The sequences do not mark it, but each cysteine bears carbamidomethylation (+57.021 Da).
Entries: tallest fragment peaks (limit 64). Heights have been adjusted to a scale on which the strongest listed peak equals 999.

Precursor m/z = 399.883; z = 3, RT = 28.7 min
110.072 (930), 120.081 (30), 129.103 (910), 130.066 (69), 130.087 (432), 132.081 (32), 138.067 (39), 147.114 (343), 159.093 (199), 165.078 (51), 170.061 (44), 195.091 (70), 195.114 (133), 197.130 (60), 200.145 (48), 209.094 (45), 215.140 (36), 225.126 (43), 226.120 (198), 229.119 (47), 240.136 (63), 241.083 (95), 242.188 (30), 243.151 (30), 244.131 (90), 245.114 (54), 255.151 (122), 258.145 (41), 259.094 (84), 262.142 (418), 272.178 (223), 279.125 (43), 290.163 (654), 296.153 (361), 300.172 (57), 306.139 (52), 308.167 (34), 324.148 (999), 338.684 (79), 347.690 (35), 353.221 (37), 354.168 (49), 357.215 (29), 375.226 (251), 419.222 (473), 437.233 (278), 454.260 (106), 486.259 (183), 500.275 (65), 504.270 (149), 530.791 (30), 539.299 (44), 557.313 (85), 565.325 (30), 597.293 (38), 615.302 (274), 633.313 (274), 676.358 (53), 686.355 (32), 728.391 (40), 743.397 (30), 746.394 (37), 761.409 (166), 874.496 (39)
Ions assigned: 147.11 (y1), 262.14 (y2), 375.23 (y3), 504.27 (y4), 633.31 (y5), 761.41 (y6), 874.50 (y7), 530.79 (y8++), 324.15 (b2), 437.23 (b3), 565.33 (b4), 347.69 (b5++), 129.10 (y1-H2O), 130.09 (y1-NH3), 244.13 (y2-H2O), 245.11 (y2-NH3), 357.22 (y3-H2O), 486.26 (y4-H2O), 615.30 (y5-H2O), 743.40 (y6-H2O), 306.14 (b2-H2O), 419.22 (b3-H2O), 676.36 (b5-H2O), 338.68 (b5-H2O++), 296.15 (a2), 229.12 (internal LD), 240.14 (internal KE-H2O), 241.08 (internal EE-H2O), 242.19 (internal IK), 258.15 (internal KE), 259.09 (internal EE), 272.18 (internal WI-CO), 300.17 (internal WI), 500.28 (internal IKEE), 557.31 (internal WIKE), 110.07 (immonium H), 159.09 (immonium W)
Best match: HWIKEELDK
Conf.: very strong, 99%
Protein: Transcription initiation factor TFIID subunit 2 (TAF2, Q6P1X5); Residues: 393-401; Observed mass: 1196.627 Da; Order not fixed by the main ion series: none

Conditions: The sample is from Homo sapiens. Proteins were proteolysed with trypsin. Fragmentation by HCD.